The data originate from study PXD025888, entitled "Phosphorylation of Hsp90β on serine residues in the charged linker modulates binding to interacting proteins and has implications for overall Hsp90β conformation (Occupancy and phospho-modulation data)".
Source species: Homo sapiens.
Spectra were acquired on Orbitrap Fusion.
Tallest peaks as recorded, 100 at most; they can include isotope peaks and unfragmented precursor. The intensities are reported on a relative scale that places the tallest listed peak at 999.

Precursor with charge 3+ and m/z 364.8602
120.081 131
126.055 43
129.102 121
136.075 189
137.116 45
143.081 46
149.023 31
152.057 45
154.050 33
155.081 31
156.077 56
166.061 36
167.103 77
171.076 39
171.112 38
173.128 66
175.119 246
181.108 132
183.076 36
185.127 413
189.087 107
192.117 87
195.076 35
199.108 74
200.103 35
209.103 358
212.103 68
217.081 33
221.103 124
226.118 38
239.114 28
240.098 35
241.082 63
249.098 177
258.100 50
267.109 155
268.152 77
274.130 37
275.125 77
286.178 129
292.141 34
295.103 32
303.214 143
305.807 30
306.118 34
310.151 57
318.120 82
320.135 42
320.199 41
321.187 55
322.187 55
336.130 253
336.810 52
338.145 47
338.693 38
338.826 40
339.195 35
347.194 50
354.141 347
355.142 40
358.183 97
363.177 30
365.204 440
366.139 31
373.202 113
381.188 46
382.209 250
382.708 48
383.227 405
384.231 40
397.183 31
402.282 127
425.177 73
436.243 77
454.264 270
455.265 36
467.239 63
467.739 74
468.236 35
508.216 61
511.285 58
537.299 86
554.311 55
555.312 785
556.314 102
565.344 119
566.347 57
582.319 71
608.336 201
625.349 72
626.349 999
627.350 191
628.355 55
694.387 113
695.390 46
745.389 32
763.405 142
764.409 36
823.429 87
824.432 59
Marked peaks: internal-PT-CO at 171.112 | a2 at 173.128 | internal-HA-CO at 181.108 | y1 at 185.127 | internal-SE-CO at 189.087 | y3^2 at 192.117 | internal-PT at 199.108 | internal-HA at 209.103 | internal-SE at 217.081 | internal-EH-CO at 239.114 | internal-EH-H2O at 249.098 | internal-EH at 267.109 | y2 at 286.178 | internal-HAT-H2O at 292.141 | internal-HAT at 310.151 | internal-EHA-H2O at 320.135 | internal-SEH-H2O at 336.130 | internal-EHA at 338.145 | internal-SEH at 354.141 | internal-SEH isotope at 355.142 | y7-H2O^2 at 373.202 | internal-HATA at 381.188 | y7^2 at 382.209 | y7^2 isotope at 382.708 | y3 at 383.227 | y3 isotope at 384.231 | internal-SEHA at 425.177 | y4 at 454.264 | y4 isotope at 455.265 | y5-H2O at 537.299 | y5 at 555.312 | y5 isotope at 556.314 | y6-H2O at 608.336 | y6 at 626.349 | y6 isotope at 627.350 | y6 2nd isotope at 628.355 | y7 at 763.405 | y7 isotope at 764.409
Proposed peptide: LSEHATAPTR[+10.0083]
Probability: 99%
Other possibilities: none in contention
Modified residues: a heavy SILAC label on R10
Molecular formula: C39[13C]6H75N11[15N]4O16
Monoisotopic mass: 1091.5599 Da
Error: -1.0 ppm
Explained intensity: 60%
Bond coverage: 7 of 9
Species: Homo sapiens